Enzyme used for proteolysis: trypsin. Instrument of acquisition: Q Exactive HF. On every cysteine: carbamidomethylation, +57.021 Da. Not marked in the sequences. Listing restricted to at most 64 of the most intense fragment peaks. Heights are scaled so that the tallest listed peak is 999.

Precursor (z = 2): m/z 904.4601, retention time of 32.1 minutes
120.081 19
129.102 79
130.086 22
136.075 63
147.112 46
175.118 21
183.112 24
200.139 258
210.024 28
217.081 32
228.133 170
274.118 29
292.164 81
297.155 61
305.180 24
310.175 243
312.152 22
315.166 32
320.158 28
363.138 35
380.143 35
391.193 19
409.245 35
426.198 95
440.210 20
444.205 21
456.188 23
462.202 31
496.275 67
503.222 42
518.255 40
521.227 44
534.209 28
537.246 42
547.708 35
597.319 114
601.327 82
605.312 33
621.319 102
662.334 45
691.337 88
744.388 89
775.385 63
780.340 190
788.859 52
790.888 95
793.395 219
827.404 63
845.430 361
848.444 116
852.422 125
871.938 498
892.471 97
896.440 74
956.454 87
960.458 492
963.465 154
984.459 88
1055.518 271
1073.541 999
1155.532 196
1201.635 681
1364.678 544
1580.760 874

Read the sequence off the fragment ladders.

Taking the precursor at m/z 904.4601 with its charge of 2+, we get a neutral mass of 1806.906 Da.

y series, C-terminal residue first, counted from water plus a proton (19.018):
y1 147.112: +128.094 = K
y2 310.175: +163.063 = Y
y3 409.245: +99.070 = V
y4 496.275: +87.030 = S
y5 597.319: +101.044 = T
y6 744.388: +147.069 = F
y7 845.430: +101.042 = T
y8 960.458: +115.028 = D
y9 1073.541: +113.083 = L/I
y10 1201.635: +128.094 = K
y11 1364.678: +163.043 = Y
y13 1580.760: +216.082 = possibly D + T, or E + S
Intact peptide (MH+) less the final y ion: 227.15 = possibly A + R, or K + V

Reading from the N-terminal end, the b series starts at a proton (1.007):
b2 228.133: +227.126 = possibly A + R, or L/I + N, or Q + V
b3 315.166: +87.033 = S
b4 444.205: +129.039 = E
b? 848.444: +404.239 = an open gap
b? 963.465: +115.021 = D

These singly charged ions give only part of the sequence: {227.126}SEYKLDTFTSVYK. L = Leu or Ile.

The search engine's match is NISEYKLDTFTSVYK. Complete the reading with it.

Gap 227.126 -> NI (227.127)
The whole peptide comes to 1806.904 Da, against 1806.906 measured.

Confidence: 99%
Annotation: 120.081 [imm. F]; 129.102 [y1-H2O]; 130.086 [y1-NH3]; 136.075 [imm. Y]; 147.112 [y1]; 200.139 [a2]; 217.081 [internal SE]; 228.133 [b2]; 292.164 [y2-H2O]; 297.155 [b3-H2O]; 310.175 [y2]; 315.166 [b3]; 380.143 [internal SEY]; 409.245 [y3]; 426.198 [b4-H2O]; 444.205 [b4]; 496.275 [y4]; 597.319 [y5]; 601.327 [y10^2+]; 691.337 [b12-H2O^2+]; 744.388 [y6]; 790.888 [y13^2+]; 845.430 [y7]; 848.444 [b7]; 960.458 [y8]; 963.465 [b8]; 1055.518 [y9-H2O]; 1073.541 [y9]; 1201.635 [y10]; 1364.678 [y11]; 1580.760 [y13]